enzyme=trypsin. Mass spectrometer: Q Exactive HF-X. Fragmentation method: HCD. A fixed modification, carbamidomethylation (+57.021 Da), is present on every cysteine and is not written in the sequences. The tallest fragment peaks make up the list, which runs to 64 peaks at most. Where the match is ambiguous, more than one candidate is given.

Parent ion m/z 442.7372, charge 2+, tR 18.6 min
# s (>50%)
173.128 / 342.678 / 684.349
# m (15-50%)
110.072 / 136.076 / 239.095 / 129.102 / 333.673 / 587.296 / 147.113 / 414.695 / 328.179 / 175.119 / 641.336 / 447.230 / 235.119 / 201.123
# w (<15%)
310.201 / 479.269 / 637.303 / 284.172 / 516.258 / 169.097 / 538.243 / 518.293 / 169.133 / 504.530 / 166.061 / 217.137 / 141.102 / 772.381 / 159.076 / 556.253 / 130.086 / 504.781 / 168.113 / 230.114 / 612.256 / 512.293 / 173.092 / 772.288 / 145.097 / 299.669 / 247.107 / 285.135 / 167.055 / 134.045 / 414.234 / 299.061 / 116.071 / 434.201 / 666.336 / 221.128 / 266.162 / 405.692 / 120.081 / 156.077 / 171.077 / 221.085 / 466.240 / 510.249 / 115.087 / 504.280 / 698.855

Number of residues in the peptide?
Peptide length = 8 residues.

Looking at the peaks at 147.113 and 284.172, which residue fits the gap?
Taking the difference yields 137.059, in agreement with histidine (H), residue mass 137.059.

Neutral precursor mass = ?
Computed: 883.460 Da. Method: (m/z − 1.00728) × 2.

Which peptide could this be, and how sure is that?
SLPAMTHK (99%)

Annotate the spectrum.
147.113 -> y1, 284.172 -> y2, 516.258 -> y4, 587.296 -> y5, 684.349 -> y6, 342.678 -> y6++, 201.123 -> b2, 129.102 -> y1-H2O, 130.086 -> y1-NH3, 266.162 -> y2-H2O, 666.336 -> y6-H2O, 333.673 -> y6-H2O++, 173.128 -> a2, 538.243 -> internal-PAMTH, 110.072 -> immonium H

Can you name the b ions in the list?
b2.

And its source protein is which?
choline-phosphate cytidylyltransferase (A0A0F7SKM9), residues 247 to 254.